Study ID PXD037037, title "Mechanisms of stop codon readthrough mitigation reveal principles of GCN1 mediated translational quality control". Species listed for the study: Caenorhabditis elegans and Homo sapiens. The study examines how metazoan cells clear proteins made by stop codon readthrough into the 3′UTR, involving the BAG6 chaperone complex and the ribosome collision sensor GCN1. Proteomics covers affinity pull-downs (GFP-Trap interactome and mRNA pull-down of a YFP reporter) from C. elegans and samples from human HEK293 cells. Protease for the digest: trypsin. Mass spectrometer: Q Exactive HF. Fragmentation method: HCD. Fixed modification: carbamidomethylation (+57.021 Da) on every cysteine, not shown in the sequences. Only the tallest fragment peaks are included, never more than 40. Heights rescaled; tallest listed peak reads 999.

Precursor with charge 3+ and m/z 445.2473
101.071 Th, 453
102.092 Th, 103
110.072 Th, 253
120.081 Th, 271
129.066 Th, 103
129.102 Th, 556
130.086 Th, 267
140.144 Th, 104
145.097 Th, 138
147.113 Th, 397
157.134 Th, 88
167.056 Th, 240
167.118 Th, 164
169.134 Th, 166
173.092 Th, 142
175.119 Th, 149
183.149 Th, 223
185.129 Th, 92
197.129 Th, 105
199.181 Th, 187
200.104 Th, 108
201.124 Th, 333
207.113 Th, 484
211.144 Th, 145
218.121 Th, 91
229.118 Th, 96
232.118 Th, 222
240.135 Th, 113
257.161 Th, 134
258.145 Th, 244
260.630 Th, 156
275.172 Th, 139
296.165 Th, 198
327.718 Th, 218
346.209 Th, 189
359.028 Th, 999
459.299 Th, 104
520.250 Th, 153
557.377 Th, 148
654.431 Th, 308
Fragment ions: 147.11 (y1+), 275.17 (y2+), 346.21 (y3+), 197.13 (b2+), 232.12 (b4++), 520.25 (b5+), 260.63 (b5++), 129.10 (y1-H2O+), 130.09 (y1-NH3+), 257.16 (y2-H2O+), 258.15 (y2-NH3+), 169.13 (a2+), 101.07 (imm(Q)), 110.07 (imm(H))
Suggested sequence: PVEHGVQQLAQK [0.99]
Mods: none
Molecular formula: C58H96N18O18
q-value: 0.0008
Protein: Uterine Lumin Expressed/locailized (ule-3, Q18947)
Protein positions: 180-191
Measured neutral mass: 1332.720 Da
Cleavage: one end was not made by the enzyme
Order not fixed by the main ion series: P1-V2, E3-H4, V6-L9